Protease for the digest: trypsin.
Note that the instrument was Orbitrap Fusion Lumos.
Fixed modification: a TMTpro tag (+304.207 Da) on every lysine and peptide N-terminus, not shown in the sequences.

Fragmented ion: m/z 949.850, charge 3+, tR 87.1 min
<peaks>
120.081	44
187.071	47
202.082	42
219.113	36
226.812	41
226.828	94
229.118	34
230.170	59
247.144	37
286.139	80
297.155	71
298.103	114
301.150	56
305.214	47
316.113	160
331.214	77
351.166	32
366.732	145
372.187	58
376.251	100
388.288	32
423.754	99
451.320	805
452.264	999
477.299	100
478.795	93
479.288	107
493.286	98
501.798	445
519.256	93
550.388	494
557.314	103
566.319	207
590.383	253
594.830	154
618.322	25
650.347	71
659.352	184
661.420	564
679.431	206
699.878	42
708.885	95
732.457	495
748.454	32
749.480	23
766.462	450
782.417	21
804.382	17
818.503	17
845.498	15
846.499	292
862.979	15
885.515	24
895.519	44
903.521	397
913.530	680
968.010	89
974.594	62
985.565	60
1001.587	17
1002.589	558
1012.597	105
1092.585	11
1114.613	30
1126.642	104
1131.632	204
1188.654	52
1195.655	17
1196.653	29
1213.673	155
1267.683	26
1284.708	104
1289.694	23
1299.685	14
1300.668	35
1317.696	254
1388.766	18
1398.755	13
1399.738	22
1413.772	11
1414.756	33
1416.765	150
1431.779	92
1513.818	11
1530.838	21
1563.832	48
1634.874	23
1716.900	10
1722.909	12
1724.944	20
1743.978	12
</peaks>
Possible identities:
1. ATLAANGVEGEVFASNVFSEVK - 0.99
PTMs: only the fixed ones
Matched intensity: 70%
Backbone bonds with an ion: 21 of 21
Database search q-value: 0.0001
Neutral mass: 2846.528 Da
Residues the ladder does not order: none
Fragment matches:
451.320 → y1+ +K
550.388 → y2+ +V
679.431 → y3+ +E
766.462 → y4+ +S
913.530 → y5+ +F
1012.597 → y6+ +V
1126.642 → y7+ +N
1213.673 → y8+ +S
1284.708 → y9+ +A
1431.779 → y10+ +F
1530.838 → y11+ +V
1716.900 → y13+ +GE
376.251 → b1+ +A
477.299 → b2+ +T
590.383 → b3+ +L
661.420 → b4+ +A
732.457 → b5+ +A
846.499 → b6+ +N
903.521 → b7+ +G
1002.589 → b8+ +V
1131.632 → b9+ +E
1188.654 → b10+ +G
1317.696 → b11+ +E
1416.765 → b12+ +V
1563.832 → b13+ +F
1634.874 → b14+ +A
331.214 → y3-H2O++
748.454 → y4-H2O+
895.519 → y5-H2O+
1195.655 → y8-H2O+
1196.653 → y8-NH3+
1267.683 → y9-NH3+
1413.772 → y10-H2O+
1414.756 → y10-NH3+
1513.818 → y11-NH3+
885.515 → b7-H2O+
985.565 → b8-NH3+
1114.613 → b9-NH3+
1299.685 → b11-H2O+
1300.668 → b11-NH3+
1398.755 → b12-H2O+
1399.738 → b12-NH3+
818.503 → a6+
974.594 → a8+
1289.694 → a11+
1388.766 → a12+
187.071 → int(EG)
202.082 → int(SN)
219.113 → int(FA)
229.118 → int(VE)
247.144 → int(VF)
286.139 → int(GVE)
298.103 → int(EGE-H2O)
301.150 → int(SNV)
316.113 → int(EGE)
372.187 → int(ASNV)
120.081 → imm(F)
305.214 → whole tag